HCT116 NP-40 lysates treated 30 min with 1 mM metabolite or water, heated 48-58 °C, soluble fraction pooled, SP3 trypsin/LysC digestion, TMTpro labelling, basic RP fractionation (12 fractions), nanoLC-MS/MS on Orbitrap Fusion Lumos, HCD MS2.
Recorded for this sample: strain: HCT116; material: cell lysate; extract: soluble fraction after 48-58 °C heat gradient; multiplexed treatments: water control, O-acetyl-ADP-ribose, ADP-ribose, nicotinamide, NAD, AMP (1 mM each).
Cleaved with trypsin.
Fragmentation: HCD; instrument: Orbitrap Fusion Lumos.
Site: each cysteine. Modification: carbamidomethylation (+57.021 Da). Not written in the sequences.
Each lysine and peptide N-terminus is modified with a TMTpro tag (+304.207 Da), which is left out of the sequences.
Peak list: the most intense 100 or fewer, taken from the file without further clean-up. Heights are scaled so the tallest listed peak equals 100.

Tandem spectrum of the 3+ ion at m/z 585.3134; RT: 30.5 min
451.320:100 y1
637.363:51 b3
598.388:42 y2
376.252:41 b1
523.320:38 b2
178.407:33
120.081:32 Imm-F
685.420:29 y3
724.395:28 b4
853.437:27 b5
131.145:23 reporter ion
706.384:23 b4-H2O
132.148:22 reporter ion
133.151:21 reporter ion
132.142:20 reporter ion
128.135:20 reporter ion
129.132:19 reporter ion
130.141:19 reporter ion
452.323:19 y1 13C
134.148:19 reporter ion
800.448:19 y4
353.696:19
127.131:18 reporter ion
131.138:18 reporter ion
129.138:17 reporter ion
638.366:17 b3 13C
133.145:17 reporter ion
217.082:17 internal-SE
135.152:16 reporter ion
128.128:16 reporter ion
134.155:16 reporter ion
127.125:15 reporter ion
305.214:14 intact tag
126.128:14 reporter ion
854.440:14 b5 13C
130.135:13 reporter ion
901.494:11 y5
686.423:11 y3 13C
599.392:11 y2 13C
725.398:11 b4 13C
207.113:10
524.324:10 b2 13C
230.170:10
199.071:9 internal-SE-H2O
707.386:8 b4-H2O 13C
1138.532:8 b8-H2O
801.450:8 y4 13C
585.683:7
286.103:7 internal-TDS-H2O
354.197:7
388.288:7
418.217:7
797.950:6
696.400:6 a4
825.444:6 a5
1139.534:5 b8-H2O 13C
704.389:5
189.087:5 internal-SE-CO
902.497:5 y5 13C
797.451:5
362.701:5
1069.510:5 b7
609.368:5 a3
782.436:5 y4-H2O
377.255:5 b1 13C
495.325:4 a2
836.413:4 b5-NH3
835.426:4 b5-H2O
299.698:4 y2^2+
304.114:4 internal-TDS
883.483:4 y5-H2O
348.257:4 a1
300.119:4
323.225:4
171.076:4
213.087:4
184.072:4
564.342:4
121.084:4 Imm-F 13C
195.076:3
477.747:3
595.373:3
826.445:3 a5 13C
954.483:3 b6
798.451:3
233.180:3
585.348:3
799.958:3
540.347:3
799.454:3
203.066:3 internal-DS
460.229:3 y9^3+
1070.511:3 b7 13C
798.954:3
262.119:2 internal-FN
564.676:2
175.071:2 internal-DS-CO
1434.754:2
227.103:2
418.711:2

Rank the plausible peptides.
AFNSETDSFK (0.99)